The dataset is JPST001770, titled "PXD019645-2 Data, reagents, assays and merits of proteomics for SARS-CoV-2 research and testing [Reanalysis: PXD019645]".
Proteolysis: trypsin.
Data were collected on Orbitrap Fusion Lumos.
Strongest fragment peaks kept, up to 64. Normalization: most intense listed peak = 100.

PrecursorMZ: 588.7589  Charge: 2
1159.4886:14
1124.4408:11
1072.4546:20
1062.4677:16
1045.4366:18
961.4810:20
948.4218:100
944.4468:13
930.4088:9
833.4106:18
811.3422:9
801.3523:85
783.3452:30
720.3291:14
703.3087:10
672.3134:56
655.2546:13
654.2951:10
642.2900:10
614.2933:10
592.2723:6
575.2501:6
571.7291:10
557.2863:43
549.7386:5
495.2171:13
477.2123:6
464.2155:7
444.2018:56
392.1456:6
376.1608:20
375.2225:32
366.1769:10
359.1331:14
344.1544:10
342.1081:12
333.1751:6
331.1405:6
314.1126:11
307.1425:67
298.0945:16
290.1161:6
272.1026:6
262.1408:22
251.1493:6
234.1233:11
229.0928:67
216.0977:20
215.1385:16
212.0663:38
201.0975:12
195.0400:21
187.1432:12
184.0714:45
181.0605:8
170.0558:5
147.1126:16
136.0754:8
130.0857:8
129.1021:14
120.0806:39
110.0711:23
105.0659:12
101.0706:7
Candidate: NNFEDLHC[Carbamidomethyl]K
Confidence: secure
Next best: none
Modified residues: carbamidomethylation on C8 | Formula: C49H73N15O17S | Calculated mass: 1175.5030 Da | Mass error: +0.2 ppm | Intensity explained: 63% | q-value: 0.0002
Labelled peaks: 147.1126 [y1]; 307.1425 [y2]; 444.2018 [y3]; 557.2863 [y4]; 672.3134 [y5]; 801.3523 [y6]; 948.4218 [y7]; 1062.4677 [y8]; 229.0928 [b2]; 376.1608 [b3]; 129.1021 [y1-H2O]; 130.0857 [y1-NH3]; 290.1161 [y2-NH3]; 654.2951 [y5-H2O]; 783.3452 [y6-H2O]; 930.4088 [y7-H2O]; 1045.4366 [y8-NH3]; 212.0663 [b2-NH3]; 359.1331 [b3-NH3]; 201.0975 [a2]; 251.1493 [internal LH]; 298.0945 [internal HC[Carbamidomethyl]]; 366.1769 [internal DLH]; 392.1456 [internal FED]; 495.2171 [internal EDLH]; 110.0711 [imm(H)]; 120.0806 [imm(F)]